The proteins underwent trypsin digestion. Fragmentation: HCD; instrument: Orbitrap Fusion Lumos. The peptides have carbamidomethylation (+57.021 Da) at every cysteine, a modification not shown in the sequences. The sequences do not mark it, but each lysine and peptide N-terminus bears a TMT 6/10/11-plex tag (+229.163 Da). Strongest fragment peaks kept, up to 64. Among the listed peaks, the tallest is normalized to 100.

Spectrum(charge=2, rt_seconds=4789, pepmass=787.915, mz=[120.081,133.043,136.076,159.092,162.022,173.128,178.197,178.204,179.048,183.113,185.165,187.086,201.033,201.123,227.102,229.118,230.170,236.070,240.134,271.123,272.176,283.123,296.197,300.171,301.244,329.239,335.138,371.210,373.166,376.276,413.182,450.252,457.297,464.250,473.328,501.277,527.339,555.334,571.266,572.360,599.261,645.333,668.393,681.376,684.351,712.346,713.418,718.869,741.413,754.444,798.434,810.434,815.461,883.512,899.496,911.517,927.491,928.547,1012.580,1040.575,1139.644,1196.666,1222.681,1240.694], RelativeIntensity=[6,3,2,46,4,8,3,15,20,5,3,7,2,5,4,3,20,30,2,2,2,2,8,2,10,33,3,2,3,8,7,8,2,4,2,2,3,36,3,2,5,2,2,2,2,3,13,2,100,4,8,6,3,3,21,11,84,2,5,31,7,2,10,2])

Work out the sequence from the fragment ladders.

Converting the precursor at m/z 787.915 (2+) to neutral mass gives 1573.815 Da.

y ions in order from the C-terminus, measured from water plus a proton (19.018):
y1 179.048: +160.030 = C(+57.02)
y2 236.070: +57.022 = G
y3 335.138: +99.068 = V
From the final y ion to the whole peptide (MH+): 1239.68 = a gap (residues unknown)

b series, read from the N-terminus, beginning at a proton (1.007):
b1 329.239: +328.232 = V with the terminal +229.16
b3 555.334: +226.095 = perhaps E + P (order unknown)
b4 741.413: +186.079 = W
b5 927.491: +186.078 = W
b6 1040.575: +113.084 = L/I
b7 1139.644: +99.069 = V
b8 1240.694: +101.050 = T
From the last b ion up to MH+ less water: 316.12 = perhaps C(+57.02) + R (order unknown)

The steps fix V(226.095 Da)WWLVTVGC, where a mass stands for residues that they leave open. I and L are not distinguished.

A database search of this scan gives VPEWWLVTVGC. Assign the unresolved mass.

226.095 = PE (calculated 226.095)
Calculated mass 1573.817 Da; observed 1573.815 Da.

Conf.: 99%
Fragment ions: 741.41 b4 | 927.49 b5 | 159.09 immonium W | 555.33 b3 | 329.24 b1 | 1040.58 b6 | 236.07 y2 | 899.50 a5 | 230.17 tag ion | 179.05 y1 | 713.42 a4 | 301.24 a1 | 1222.68 b8-H2O | 173.13 internal VT-CO | 413.18 internal PEW | 1139.64 b7 | 599.26 internal PEWW | 201.12 internal VT | 1012.58 a6 | 183.11 internal VT-H2O | 227.10 internal PE | 712.35 internal PEWWL | 133.04 immonium C(cam) | 335.14 y3 | 527.34 a3 | 373.17 internal WW | 300.17 internal WL | 272.18 internal WL-CO | 1240.69 b8